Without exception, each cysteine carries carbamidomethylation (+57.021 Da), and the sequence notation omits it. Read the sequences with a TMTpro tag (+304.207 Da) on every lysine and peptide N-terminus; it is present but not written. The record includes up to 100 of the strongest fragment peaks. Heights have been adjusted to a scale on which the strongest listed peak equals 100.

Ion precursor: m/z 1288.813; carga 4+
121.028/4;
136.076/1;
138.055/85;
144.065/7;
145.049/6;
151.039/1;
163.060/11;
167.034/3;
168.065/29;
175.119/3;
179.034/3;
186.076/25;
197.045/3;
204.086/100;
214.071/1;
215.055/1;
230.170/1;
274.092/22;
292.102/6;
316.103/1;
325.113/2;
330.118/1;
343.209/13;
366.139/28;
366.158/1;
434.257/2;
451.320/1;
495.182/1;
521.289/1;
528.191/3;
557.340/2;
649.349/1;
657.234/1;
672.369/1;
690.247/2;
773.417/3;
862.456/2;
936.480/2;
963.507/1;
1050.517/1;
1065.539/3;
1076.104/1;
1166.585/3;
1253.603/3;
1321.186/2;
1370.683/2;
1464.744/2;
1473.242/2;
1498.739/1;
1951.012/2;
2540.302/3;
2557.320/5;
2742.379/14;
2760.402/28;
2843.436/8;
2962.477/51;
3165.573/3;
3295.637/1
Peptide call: ESGANVTGFQLVNYTDTIPAR plus an N-glycan near 2595 Da; its composition is open
Confidence in the match: probable, 90%
Precursor neutral mass: 5151.223 Da
Peak assignments:
y1 +R: 175.12
y3 +PA: 343.21
y5 +TI: 557.34
y6 +D: 672.37
y7 +T: 773.42
y8 +Y: 936.48
y9 +N: 1050.52
b1 +E: 434.26
b2 +S: 521.29
b4 +GA: 649.35
b6 +NV: 862.46
b7 +T: 963.51
HexNAc fragment oxonium: 138.06
HexNAc fragment oxonium: 144.07
HexNAc-2H2O oxonium: 168.07
HexNAc-H2O oxonium: 186.08
HexNAc oxonium: 204.09
NeuAc-H2O oxonium: 274.09
NeuAc oxonium: 292.10
HexHexNAc oxonium: 366.14
Hex2HexNAc oxonium: 528.19
HexHexNAcNeuAc oxonium: 657.23
Y0: 2557.32
Y1: 2760.40
immonium Y: 136.08

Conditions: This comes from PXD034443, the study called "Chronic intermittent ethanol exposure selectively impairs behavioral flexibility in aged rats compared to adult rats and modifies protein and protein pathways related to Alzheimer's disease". The biological source of the sample is Rattus norvegicus. Conditions of this sample: material: hippocampus; time: young adult (8 weeks old at start); extract: phosphopeptide enrichment; tmt mix: ethanol gavage and water gavage rats; fraction: 3. Digestion: trypsin. Instrument used: Q Exactive HF.